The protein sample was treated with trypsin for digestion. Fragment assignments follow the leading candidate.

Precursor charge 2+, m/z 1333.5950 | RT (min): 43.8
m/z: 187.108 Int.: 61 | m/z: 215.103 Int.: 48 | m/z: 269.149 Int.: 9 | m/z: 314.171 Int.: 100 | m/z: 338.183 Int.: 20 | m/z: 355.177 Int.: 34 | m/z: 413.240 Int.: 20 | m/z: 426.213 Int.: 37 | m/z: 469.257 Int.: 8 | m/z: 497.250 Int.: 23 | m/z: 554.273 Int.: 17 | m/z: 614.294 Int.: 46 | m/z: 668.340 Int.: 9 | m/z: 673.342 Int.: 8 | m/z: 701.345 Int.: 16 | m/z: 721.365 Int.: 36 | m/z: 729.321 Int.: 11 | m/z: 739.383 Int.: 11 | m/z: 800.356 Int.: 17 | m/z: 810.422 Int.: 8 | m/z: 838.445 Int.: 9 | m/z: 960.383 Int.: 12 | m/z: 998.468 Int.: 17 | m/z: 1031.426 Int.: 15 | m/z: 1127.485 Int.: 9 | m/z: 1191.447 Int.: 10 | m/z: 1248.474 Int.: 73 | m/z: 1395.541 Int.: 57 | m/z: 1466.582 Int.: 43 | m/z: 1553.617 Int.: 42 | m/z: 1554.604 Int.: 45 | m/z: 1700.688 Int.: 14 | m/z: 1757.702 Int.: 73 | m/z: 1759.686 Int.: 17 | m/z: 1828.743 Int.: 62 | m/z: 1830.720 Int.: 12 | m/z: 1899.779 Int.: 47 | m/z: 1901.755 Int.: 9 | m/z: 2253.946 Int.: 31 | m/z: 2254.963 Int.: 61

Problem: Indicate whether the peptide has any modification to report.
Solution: Yes; carbamidomethylation on C16 and carbamidomethylation on C18.

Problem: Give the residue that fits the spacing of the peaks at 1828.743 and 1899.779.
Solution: A gap of 71.036 fits alanine (A), residue mass 71.037.

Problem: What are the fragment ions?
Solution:
mz,ion
314.171,b3
1757.702,y15
1248.474,y10
1828.743,y16
187.108,a2
2254.963,y20 M+1
1395.541,y11
215.103,b2
1899.779,y17
614.294,y4
1466.582,y12
1553.617,y13
426.213,internal PAWA
355.177,internal PAW
2253.946,y20
497.250,internal PAWAA
413.240,b4
338.183,y2
554.273,internal PAWAAG
800.356,y6
1031.426,y8
1700.688,y14
960.383,y7
729.321,y5
1191.447,y9
1127.485,y20 2+
838.445,b8

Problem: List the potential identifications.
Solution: DVVVPAWAAGFSAFGC[+57.0215]AC[+57.0215]ADFEYR
Chance of being right: 99%
Not ruled out: none in contention

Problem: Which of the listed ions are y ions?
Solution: y2, y4, y5, y6, y7, y8, y9, y10, y11, y12, y13, y14, y15, y16, y17 and y20.

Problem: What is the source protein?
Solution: Acetone carboxylase subunit beta (BB406_06760, A0AAE5P038, Helicobacter pylori), residues 485 to 508; number of other genes with the same peptide: 31.